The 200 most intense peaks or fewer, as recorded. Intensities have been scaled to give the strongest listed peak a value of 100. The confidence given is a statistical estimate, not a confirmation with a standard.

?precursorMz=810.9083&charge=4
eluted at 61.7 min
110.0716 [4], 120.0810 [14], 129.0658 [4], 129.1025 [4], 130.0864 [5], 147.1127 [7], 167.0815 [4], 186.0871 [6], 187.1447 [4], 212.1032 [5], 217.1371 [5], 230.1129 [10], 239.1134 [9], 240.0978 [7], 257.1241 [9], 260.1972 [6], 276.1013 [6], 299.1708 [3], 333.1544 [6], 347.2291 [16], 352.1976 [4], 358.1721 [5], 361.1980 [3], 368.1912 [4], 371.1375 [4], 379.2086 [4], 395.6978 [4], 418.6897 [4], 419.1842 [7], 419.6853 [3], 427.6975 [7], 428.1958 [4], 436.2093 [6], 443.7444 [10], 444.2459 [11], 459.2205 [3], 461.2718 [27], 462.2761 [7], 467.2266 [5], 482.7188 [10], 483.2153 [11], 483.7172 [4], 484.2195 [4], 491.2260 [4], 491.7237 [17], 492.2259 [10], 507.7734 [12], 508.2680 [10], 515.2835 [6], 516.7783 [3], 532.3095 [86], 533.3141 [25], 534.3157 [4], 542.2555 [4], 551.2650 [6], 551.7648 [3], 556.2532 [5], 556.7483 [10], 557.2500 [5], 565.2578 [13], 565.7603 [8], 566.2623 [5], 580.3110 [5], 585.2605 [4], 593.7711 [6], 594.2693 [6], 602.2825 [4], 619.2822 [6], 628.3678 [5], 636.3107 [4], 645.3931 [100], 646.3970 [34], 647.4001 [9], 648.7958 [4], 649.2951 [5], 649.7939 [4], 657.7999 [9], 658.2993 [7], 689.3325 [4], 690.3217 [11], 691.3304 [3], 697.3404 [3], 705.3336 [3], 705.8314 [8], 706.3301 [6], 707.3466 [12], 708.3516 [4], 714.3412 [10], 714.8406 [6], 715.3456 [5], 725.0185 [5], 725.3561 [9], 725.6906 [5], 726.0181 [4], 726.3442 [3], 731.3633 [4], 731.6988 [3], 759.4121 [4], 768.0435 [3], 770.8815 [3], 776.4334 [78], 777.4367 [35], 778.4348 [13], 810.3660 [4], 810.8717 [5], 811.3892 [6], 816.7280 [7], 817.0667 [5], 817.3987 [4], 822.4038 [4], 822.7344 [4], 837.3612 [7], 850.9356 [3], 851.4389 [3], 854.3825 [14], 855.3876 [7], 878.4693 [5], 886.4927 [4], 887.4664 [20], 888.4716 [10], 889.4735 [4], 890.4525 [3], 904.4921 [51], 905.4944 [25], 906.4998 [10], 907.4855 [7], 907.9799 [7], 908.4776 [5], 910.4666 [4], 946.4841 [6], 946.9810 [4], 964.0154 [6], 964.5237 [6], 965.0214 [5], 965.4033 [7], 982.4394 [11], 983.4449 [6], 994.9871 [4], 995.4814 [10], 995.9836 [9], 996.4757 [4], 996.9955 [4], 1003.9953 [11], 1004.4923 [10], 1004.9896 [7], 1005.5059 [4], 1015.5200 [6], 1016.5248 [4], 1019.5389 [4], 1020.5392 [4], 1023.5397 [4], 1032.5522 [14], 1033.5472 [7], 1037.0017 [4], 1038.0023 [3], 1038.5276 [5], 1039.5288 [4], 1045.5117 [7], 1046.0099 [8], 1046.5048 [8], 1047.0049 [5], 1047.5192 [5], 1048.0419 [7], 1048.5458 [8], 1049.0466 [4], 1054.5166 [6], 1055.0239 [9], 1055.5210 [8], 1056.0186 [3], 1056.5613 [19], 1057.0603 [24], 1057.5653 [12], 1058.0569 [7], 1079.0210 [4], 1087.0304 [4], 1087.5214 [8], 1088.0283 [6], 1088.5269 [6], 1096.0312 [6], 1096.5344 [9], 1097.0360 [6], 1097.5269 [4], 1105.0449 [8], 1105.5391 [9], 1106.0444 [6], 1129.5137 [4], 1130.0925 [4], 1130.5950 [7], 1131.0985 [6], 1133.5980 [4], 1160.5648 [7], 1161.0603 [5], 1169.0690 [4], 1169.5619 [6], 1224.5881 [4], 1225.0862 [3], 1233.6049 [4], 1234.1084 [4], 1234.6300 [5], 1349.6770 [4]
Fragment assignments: y1 +K 147.11; y2 +L 260.20; y3 +S 347.23; y4 +N 461.27; y5 +A 532.31; y6 +I 645.39; y7 +M 776.43; y8 +Q 904.49; y9 +Q 1032.55; y9 2+ 516.78; y10 +T 1133.60; y12 +DT 1349.68; y15 2+ +THL 850.94; y16 2+ +L 907.49; y17 2+ +L 964.02; y19 2+ +GQ 1056.56; y20 2+ +F 1130.09; b3 +QLH 379.21; b5 +EQ 636.31; b6 +A 707.35; b7 +M[+15.9949] 854.38; b7 2+ 427.70; b8 +Q 982.44; b8 2+ 491.72; b9 +F 1129.51; b9 2+ 565.26; b10 2+ +G 593.77; b11 2+ +Q 657.80; b12 2+ +L 714.34; b13 2+ +L 770.88; b16 2+ +THL 946.48; b17 2+ +D 1004.00; b18 2+ +T 1054.52; b19 2+ +T 1105.04; b20 2+ +Q 1169.07; b21 3+ +Q 822.40; y1-H2O 129.10; y1-NH3 130.09; y4-NH3 444.25; y5-NH3 515.28; y6-NH3 628.37; y7-NH3 759.41; y8-NH3 887.47; y8-H2O 2+ 443.74; y9-NH3 1015.52; y9-H2O 2+ 507.77; y9-NH3 2+ 508.27; y18-NH3 2+ 1019.54; y19-NH3 2+ 1048.04; b3-H2O 361.20; b4-NH3 491.23; b5-NH3 619.28; b6-H2O 689.33; b6-NH3 690.32; b7-NH3 837.36; b7-H2O 2+ 418.69; b7-NH3 2+ 419.18; b8-H2O 2+ 482.72; b8-NH3 2+ 483.22; b9-H2O 2+ 556.25; b9-NH3 2+ 556.75; b10-NH3 2+ 585.26; b11-H2O 2+ 648.80; b12-H2O 2+ 705.33; b12-NH3 2+ 705.83; b17-H2O 2+ 994.99; b17-NH3 2+ 995.48; b18-H2O 2+ 1045.51; b19-H2O 2+ 1096.03; b20-NH3 2+ 1160.56; b21-NH3 2+ 1224.59; int GQ 186.09; int TQ-H2O 212.10; int TQ 230.11; int TH 239.11; int QQ 257.12; int M[+15.9949]Q 276.10; int GQL 299.17; int QFG 333.15; int LTH 352.20; int TQQ 358.17; int TTQQ 459.22; int THLD 467.23; imm(H) 110.07; imm(F) 120.08; b7-NH3 2+ M+1 419.69; b7 2+ M+1 428.20; y4 M+1 462.28; b8-NH3 2+ M+1 483.72; b8-NH3 2+ M+2 484.22; b8 2+ M+1 492.23; y5 M+1 533.31; y5 M+2 534.32; b9-NH3 2+ M+1 557.25; b9 2+ M+1 565.76; b9 2+ M+2 566.26; b10 2+ M+1 594.27; y6 M+1 646.40; y6 M+2 647.40; b11-H2O 2+ M+1 649.30; b11-H2O 2+ M+2 649.79; b11 2+ M+1 658.30; b6-NH3 M+1 691.33; b12-NH3 2+ M+1 706.33; b6 M+1 708.35; b12 2+ M+1 714.84; b12 2+ M+2 715.35; y7 M+1 777.44; y7 M+2 778.43; b21 3+ M+1 822.73; y15 2+ M+1 851.44; b7 M+1 855.39; y8-NH3 M+1 888.47; y8-NH3 M+2 889.47; y8 M+1 905.49; y8 M+2 906.50; y16 2+ M+1 907.98; y16 2+ M+2 908.48; b16 2+ M+1 946.98; y17 2+ M+1 964.52; y17 2+ M+2 965.02; b8 M+1 983.44; b17-NH3 2+ M+1 995.98; b17 2+ M+1 1004.49; b17 2+ M+2 1004.99; y9-NH3 M+1 1016.52; y9 M+1 1033.55; b18-H2O 2+ M+1 1046.01; b18-H2O 2+ M+2 1046.50; b18-H2O 2+ M+3 1047.00; y19-NH3 2+ M+1 1048.55; y19-NH3 2+ M+2 1049.05; b18 2+ M+1 1055.02; b18 2+ M+2 1055.52; b18 2+ M+3 1056.02; y19 2+ M+1 1057.06; y19 2+ M+2 1057.57; b19-H2O 2+ M+1 1096.53; b19-H2O 2+ M+2 1097.04; b19 2+ M+1 1105.54; b19 2+ M+2 1106.04; y20 2+ M+1 1130.60; y20 2+ M+2 1131.10; b20-NH3 2+ M+1 1161.06; b20 2+ M+1 1169.56; b21-NH3 2+ M+1 1225.09
Putative IDs: {"QLHEQAM[+15.9949]QFGQLLTHLDTTQQMIANSLK": "99%"}
Modifications: oxidation on M7
Formula: C139H226N40O45S2
Mass error: -0.8 ppm
Backbone bonds with an ion: 22 of 27
Residues whose order the peaks leave open: Q1-H3, E4-Q5, T14-L16

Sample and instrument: This sample is of Homo sapiens origin. The enzyme used for digestion was trypsin. The fragmentation method was HCD.